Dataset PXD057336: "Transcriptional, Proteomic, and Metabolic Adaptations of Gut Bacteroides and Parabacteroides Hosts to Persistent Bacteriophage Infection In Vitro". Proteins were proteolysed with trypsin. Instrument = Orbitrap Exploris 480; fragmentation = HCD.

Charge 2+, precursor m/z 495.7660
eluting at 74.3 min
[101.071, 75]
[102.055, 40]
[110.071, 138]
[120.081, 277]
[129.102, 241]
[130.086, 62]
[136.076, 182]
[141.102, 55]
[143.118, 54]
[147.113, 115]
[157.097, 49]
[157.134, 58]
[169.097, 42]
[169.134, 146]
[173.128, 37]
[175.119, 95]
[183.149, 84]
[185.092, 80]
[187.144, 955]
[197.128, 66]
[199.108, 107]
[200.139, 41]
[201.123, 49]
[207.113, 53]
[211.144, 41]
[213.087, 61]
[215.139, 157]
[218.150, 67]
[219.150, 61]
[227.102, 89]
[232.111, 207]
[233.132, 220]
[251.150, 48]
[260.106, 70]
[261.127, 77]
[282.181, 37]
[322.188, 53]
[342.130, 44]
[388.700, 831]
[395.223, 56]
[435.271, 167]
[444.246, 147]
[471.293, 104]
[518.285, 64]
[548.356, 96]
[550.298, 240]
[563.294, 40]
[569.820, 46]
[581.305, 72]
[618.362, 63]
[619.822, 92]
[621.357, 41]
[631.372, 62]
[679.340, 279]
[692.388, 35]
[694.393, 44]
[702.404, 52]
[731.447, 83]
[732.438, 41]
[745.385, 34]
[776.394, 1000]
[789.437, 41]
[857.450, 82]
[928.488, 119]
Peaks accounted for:
- Imm-E, 102.055
- Imm-F, 120.081
- y1, 175.119
- internal-IP-CO, 183.149
- a2, 187.144
- b2-H2O, 197.128
- internal-PE-CO, 199.108
- internal-IP, 211.144
- b2, 215.139
- internal-PE, 227.102
- y2, 322.188
- internal-PED, 342.130
- y6^2, 388.700
- y3, 435.271
- y4, 550.298
- y5, 679.340
- y6, 776.394
Match: TIPEDLFR
Confidence: 99%
Chemical formula: C45H71N11O14 | Theoretical neutral mass: 989.5182 Da | Precursor mass error: -0.8 ppm | Share of listed intensity explained: 55% | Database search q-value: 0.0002 | Order not fixed by the main ion series: T1-I2
Another precursor seems to contribute: M[Oxidation]ISPLAYIHPEAK/3 at m/z 495.93, with y1 147.113, y2 218.150, b2 261.127, y4 444.246, y5 581.305, y6 694.393, y7 857.450, y8 928.488